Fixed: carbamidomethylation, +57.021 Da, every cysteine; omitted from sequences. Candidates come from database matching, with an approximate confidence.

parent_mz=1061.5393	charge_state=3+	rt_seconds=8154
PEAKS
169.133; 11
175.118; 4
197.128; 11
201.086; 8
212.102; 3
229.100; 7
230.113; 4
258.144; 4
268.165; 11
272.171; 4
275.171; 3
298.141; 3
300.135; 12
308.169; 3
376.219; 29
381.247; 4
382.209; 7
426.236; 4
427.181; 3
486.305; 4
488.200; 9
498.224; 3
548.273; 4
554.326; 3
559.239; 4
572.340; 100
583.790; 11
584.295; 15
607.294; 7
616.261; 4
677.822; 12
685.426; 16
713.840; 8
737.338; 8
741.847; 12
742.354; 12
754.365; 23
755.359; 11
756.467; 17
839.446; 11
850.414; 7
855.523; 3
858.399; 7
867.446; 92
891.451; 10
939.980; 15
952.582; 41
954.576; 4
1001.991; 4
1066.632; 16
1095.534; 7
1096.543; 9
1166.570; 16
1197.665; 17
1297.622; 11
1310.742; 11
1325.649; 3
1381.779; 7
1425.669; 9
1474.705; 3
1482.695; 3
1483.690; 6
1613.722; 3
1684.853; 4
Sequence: HGINNAFLPMAMGAGMTSAIMNPVALPVTQK
Match confidence: 0.99
Runners-up: none found
Mods: none
Chemical formula: C139H228N38O39S4
Calculated mass: 3181.5909 Da
Precursor error: +1.6 ppm
Intensity explained: 85%
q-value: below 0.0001
Taxon: Ruegeria pomeroyi
Measured neutral mass: 3181.596 Da
Order taken from the database: H1-I3, N4-A6, P9-M10, T17-S18, P27-V28, Q30-K31
Peak assignments: 169.133 internal-PV-28, 197.128 internal-PV, 212.102 internal-NP, 229.100 internal-PM, 230.113 internal-TQ, 258.144 y2-17, 268.165 internal-PVA, 275.171 y2, 300.135 internal-PMA, 308.169 b3, 376.219 y3, 381.247 internal-PVAL, 382.209 internal-NPVA, 426.236 internal-PVTQ, 488.200 internal-PMAMG, 548.273 b10^2, 554.326 y5-18, 559.239 internal-PMAMGA, 572.340 y5, 583.790 b11^2, 584.295 b11^2 M+1, 607.294 b6, 677.822 b13^2, 685.426 y6, 737.338 b7-17, 741.847 b15^2, 742.354 b15^2 M+1, 754.365 b7, 756.467 y7, 839.446 a8, 850.414 b8-17, 855.523 y8, 867.446 b8, 952.582 y9, 1066.632 y10, 1095.534 b10, 1096.543 b10 M+1, 1166.570 b11, 1197.665 y11, 1297.622 b12, 1310.742 y12, 1381.779 y13, 1425.669 b14, 1482.695 b15, 1613.722 b16

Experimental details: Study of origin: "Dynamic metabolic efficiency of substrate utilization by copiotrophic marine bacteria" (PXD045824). The study covers Alteromonas macleodii and Ruegeria pomeroyi DSS-3. Sample details: strain: DSS-3; material: cells; medium: acetate. The peptides come from proteins digested with trypsin. Instrument for these spectra: Orbitrap Fusion.